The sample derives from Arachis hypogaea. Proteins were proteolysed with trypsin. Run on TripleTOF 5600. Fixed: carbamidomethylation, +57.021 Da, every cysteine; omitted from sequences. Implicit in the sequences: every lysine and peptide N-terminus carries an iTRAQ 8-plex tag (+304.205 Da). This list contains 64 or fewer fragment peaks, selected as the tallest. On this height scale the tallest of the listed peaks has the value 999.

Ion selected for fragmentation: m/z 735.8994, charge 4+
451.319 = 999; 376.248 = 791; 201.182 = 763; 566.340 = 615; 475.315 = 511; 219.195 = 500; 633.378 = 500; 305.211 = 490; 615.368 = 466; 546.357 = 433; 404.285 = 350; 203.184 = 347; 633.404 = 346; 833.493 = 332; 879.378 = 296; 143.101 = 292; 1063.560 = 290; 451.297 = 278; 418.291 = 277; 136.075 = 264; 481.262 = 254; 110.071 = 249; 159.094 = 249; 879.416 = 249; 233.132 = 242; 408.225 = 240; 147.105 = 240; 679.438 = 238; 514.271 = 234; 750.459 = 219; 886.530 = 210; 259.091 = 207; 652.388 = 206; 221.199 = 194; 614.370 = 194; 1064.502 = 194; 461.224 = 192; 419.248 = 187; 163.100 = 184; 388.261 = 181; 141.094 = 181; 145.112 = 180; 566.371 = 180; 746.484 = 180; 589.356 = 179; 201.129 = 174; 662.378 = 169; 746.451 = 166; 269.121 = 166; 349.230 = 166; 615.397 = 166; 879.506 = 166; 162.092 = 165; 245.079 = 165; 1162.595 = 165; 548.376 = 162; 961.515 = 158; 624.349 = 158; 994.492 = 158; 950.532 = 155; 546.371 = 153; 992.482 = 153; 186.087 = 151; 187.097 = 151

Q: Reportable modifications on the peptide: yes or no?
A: Yes. Modification entry: oxidation on M16.

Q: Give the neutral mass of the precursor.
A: 2939.568 Da, which is the difference m/z − 1.00728 multiplied by 4.

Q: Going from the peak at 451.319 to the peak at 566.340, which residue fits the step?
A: The two peaks differ by 115.021; this matches aspartate (D), residue mass 115.027.

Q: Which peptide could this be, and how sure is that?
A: AVASISAGNDELIGQM[Oxidation]IAEAIDK
Reliability: 0.99

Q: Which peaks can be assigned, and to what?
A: 305.21 is tag ion | 376.25 is b1 | 451.32 is y1 | 475.32 is b2 | 546.36 is b3 | 566.34 is y2 | 615.37 is b4-H2O | 633.38 is b4 | 679.44 is y3 | 746.48 is b5 | 750.46 is y4 | 833.49 is b6 | 879.51 is y5 | 886.53 is b7-H2O | 950.53 is y6

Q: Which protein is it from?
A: RuBisCO large subunit-binding protein subunit alpha (Ahy_A03g016918, A0A445E4X3), residues 262 to 284; it is shared, with other genes numbering 1.

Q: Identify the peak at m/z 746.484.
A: m/z 746.484 corresponds to b5, i.e. the first 5 residues (AVASI), charge 1+.